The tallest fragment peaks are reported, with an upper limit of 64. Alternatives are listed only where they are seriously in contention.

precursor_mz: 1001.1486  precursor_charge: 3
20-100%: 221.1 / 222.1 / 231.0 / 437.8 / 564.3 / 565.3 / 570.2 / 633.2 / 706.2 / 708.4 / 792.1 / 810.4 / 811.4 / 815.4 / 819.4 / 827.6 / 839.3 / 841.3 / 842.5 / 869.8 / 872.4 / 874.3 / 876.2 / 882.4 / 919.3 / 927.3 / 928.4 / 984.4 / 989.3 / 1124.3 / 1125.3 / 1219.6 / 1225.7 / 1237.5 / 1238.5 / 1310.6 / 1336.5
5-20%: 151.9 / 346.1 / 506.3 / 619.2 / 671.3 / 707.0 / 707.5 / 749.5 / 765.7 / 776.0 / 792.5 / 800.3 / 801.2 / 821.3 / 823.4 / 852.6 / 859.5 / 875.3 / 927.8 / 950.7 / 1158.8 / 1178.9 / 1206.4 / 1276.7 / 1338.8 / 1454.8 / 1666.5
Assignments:
506.3,y4
706.2,y6
874.3,y8
437.8,y8 2+
989.3,y9
1206.4,y23 2+
842.5,y24 3+
841.3,b8
1124.3,b11
1237.5,b12
1336.5,b13
800.3,b15 2+
950.7,b18 2+
1219.6,b12-H2O
619.2,b12 2+ or a6
707.0,y6 isotope
875.3,y8 isotope
1238.5,b12 isotope
Putative peptide: VTM(+15.99)ELGGHSPVLVFDDADIDPAAEM(+15.99)LAR
Est. probability: 90%
Not ruled out: none close
Modified residues: oxidation on M3 and oxidation on M25
Elemental formula: C129H205N33O45S2
Explained intensity: 35%
Backbone bonds with an ion: 12 of 27
Protein: NAD-dependent succinate-semialdehyde dehydrogenase (gabD4, Q0JZI5)
Location: 246-273
Neutral mass: 3000.424 Da
Stretches of unproven order: V1-E4, G6-H8, S9-V11, F14-D15, D16-D18, P21-A22, A23-E24, M25-R28

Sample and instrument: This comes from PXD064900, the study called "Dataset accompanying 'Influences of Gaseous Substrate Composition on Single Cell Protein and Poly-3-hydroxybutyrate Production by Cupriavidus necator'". Sample source (organism): Cupriavidus necator H16. Protein cleavage by trypsin. Instrument = Orbitrap Fusion Lumos. MS2 resolution: low (0.5 m/z tolerance).